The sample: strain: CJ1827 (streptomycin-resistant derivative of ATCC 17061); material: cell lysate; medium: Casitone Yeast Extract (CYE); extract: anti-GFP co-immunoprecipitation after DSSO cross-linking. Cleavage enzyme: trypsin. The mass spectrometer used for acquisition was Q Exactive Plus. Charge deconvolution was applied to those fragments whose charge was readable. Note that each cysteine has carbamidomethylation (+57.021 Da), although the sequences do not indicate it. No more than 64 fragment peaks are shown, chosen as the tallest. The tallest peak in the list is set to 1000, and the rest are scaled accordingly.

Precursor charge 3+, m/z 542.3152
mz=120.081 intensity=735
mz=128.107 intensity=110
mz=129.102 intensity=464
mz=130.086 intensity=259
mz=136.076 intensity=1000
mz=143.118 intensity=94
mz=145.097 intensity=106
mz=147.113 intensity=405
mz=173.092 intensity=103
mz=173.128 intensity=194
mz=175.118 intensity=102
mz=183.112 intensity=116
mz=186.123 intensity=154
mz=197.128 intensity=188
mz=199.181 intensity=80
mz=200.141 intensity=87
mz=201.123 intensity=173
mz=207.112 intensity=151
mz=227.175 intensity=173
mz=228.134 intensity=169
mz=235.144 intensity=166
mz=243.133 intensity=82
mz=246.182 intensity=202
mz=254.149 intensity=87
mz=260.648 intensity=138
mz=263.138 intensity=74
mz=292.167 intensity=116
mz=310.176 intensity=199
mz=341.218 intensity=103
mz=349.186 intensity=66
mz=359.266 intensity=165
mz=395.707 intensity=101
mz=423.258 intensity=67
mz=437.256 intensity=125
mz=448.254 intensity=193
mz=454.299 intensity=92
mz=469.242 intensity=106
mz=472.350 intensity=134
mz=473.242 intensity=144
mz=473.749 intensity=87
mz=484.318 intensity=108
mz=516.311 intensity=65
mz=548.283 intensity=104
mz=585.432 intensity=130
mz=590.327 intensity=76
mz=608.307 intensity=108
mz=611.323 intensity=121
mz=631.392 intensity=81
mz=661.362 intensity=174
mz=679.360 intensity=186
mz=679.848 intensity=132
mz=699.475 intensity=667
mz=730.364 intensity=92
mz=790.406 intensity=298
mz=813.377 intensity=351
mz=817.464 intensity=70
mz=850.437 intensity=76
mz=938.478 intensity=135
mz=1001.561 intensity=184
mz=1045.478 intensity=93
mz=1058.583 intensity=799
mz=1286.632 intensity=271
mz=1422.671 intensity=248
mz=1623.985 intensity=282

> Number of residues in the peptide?
14 residues.

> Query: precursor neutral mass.
1623.924 Da, where the mass equals 3 times (m/z − 1.00728).

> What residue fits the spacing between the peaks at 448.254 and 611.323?
A gap of 163.069 fits tyrosine (Y), residue mass 163.063.

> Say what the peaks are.
147.113 y1; 246.182 y2; 359.266 y3; 472.350 y4; 585.432 y5; 699.475 y6; 186.123 b2; 349.186 b3; 448.254 b4; 611.323 b5; 813.377 b7; 129.102 y1-H2O; 130.086 y1-NH3; 341.218 int LNL; 454.299 int LNLL; 136.076 immonium Y

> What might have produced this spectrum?
GKYVYSDLNLLLVK (confidence 0.99)

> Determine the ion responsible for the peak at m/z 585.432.
The ion y5 gives the peak at m/z 585.432; it corresponds to the last 5 residues (LLLVK), charge 1+.

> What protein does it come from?
CubicO group peptidase, beta-lactamase class C family (SAMN05444388_102367, A0A1M5J3V2), residues 231 to 244; number of other genes with the same peptide: 1.